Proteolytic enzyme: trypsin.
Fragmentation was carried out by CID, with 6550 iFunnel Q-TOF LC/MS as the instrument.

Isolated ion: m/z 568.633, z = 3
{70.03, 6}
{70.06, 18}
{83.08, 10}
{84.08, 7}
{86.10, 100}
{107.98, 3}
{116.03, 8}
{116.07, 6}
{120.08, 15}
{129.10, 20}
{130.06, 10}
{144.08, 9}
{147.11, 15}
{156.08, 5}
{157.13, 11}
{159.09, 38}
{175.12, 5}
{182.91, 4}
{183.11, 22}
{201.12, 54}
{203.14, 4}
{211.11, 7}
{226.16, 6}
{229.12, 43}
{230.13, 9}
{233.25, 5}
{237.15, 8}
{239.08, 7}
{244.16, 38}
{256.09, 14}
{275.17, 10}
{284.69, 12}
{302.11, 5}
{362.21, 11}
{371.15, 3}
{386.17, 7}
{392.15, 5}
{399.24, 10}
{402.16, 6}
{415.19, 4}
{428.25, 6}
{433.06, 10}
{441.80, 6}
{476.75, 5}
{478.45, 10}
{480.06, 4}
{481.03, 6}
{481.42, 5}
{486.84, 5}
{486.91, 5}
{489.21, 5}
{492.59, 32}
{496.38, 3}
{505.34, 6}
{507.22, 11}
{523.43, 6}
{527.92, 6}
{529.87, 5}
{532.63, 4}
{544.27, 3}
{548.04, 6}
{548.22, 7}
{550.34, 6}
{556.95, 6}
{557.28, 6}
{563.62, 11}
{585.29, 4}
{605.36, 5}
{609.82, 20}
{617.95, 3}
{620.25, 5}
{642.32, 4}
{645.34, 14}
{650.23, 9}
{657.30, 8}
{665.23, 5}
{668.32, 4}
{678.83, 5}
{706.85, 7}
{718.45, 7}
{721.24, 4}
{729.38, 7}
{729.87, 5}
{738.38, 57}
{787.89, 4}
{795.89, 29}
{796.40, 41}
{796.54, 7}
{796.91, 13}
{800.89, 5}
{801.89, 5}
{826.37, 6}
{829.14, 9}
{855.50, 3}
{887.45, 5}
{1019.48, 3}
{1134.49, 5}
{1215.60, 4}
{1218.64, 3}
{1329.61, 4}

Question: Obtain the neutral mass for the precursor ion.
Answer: 1702.877 Da, obtained as 3 × (m/z − 1.00728).

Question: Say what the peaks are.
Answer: imm. P = 70.06, imm. K-NH3 = 84.08, imm. L/I = 86.10, imm. F = 120.08, y1-H2O = 129.10, y1 = 147.11, imm. W = 159.09, a2 = 201.12, b2-H2O = 211.11, b2 = 229.12, y2 = 244.16, int DW = 302.11, b3 = 415.19, y7^2 = 428.25, y5 = 605.36, y10^2 = 609.82, y11^2 = 645.34, y6 = 718.45, y12-H2O^2 = 729.38, y12-NH3^2 = 729.87, y12^2 = 738.38, y13^2 = 795.89, y13^2 iso1 = 796.40, y7 = 855.50, y10 = 1218.64, b11-H2O = 1329.61

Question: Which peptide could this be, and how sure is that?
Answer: LDWADTFHLFTLPK
Confidence: confident